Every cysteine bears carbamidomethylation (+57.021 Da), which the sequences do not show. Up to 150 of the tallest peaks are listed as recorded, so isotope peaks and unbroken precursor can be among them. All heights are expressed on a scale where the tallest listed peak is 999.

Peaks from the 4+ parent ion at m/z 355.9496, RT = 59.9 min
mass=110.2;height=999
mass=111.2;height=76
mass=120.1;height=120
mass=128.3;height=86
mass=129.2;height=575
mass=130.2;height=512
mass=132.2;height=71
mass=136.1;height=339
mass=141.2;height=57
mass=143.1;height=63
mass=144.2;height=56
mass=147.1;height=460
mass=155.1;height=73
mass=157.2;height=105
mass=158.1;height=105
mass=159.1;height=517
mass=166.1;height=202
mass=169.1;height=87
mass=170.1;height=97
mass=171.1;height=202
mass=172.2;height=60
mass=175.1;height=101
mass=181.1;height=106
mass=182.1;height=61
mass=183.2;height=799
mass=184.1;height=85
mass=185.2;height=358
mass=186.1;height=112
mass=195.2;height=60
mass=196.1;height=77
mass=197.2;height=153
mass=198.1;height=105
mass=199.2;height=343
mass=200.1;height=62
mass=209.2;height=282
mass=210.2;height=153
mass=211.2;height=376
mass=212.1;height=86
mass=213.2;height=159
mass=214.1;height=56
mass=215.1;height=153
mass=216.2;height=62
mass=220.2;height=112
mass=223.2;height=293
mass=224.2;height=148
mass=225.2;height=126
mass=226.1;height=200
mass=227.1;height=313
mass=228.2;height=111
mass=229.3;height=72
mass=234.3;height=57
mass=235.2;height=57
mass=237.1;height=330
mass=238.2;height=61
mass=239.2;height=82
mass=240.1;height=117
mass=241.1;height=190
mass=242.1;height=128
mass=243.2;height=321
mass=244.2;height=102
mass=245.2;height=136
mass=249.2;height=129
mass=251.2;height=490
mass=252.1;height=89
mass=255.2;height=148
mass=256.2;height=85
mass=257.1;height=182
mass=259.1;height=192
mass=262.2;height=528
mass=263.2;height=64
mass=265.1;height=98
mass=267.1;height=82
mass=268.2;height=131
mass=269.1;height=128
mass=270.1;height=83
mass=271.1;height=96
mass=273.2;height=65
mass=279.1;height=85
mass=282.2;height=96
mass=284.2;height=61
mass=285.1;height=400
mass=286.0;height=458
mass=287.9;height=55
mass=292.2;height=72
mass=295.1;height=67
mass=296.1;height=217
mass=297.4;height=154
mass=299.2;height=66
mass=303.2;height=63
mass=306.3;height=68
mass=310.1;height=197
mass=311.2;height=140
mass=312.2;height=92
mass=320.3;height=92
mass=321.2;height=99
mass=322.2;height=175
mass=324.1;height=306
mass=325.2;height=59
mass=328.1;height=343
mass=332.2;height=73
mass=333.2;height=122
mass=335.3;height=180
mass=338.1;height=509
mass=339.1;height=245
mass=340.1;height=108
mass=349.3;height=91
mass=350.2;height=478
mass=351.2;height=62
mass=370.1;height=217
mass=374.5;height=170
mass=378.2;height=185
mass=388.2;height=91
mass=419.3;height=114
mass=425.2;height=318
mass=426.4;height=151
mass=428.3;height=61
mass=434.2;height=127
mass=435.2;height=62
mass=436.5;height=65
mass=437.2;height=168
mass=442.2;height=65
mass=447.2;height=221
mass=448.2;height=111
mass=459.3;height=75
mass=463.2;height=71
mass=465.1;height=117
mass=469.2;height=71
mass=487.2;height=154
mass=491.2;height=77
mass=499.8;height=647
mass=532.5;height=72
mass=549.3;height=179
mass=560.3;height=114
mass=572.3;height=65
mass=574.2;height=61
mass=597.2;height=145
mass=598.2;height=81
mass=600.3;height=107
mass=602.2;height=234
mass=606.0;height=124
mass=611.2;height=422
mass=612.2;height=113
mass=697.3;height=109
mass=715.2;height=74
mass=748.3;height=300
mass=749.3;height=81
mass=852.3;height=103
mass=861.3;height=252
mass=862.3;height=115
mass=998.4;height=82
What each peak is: immonium H (110.2) | immonium Y (136.1) | y1 (147.1) | immonium W (159.1) | a2 (183.2) | b2 (211.2) | y2 (262.2) | a3 (296.1) | b3 (324.1) | y3 (425.2) | y7^2+ (499.8) | y8^2+ (549.3) | b5 (560.3) | y9^2+ (606.0) | y4 (611.2) | y4 iso1 (612.2) | y5 (748.3) | y5 iso1 (749.3) | y6 (861.3) | y6 iso1 (862.3) | y7 (998.4)
Suggested sequence: LPLVHLHWYDK
Estimated confidence: confident
Chemical formula: C70H101N17O15; Precursor error: +2.1 ppm; Share of listed intensity explained: 29%; Precursor neutral mass: 1419.769 Da

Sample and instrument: The sample originates from Salmonella phage SPN3US. The sample: material: cells; medium: M9CA medium with glucose. Digestion protease: trypsin. The peptides were measured on Orbitrap Fusion Lumos. Fragment m/z values are accurate only to about 0.5.